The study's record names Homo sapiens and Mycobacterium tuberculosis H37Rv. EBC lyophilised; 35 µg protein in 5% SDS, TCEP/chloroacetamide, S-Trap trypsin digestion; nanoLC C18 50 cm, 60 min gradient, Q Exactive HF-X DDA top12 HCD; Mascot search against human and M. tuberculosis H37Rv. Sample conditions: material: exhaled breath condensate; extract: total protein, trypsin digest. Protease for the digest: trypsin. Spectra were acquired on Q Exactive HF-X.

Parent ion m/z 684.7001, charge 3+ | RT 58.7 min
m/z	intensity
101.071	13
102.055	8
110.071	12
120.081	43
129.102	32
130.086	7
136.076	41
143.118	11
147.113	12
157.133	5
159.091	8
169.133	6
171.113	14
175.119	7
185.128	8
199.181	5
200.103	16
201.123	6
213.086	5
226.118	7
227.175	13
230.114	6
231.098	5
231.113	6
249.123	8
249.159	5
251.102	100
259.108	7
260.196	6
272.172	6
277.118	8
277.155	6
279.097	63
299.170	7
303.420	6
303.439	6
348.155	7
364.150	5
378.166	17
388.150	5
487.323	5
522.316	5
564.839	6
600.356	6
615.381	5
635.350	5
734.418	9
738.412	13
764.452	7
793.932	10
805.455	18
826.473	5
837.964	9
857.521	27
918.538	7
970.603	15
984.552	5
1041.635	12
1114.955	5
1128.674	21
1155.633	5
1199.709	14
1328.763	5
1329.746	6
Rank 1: DYVAQFEASALGK(+57.02)QLNLK
Est. probability: 0.75
Other possibilities: anything else, probability 0.25
Measured neutral mass: 2051.078 Da
Peak identities:
- 101.071: imm Q
- 102.055: imm E
- 120.081: imm F
- 129.102: y1-H2O
- 130.086: y1-NH3
- 136.076: imm Y
- 143.118: int VA-CO
- 147.113: y1
- 157.133: int AL-CO
- 171.113: int VA
- 185.128: int AL
- 200.103: int AQ
- 230.114: int ASA
- 249.123: int FE-CO
- 251.102: a2
- 259.108: int FE-H2O
- 260.196: y2
- 277.118: int FE
- 279.097: b2
- 299.170: int VAQ
- 348.155: int FEA
- 378.166: b3
- 487.323: y4
- 564.839: y10++
- 600.356: y11++
- 615.381: y5
- 738.412: y13++
- 793.932: y14-NH3++
- 837.964: y15++
- 857.521: y7
- 970.603: y8
- 1041.635: y9
- 1128.674: y10
- 1199.709: y11
- 1328.763: y12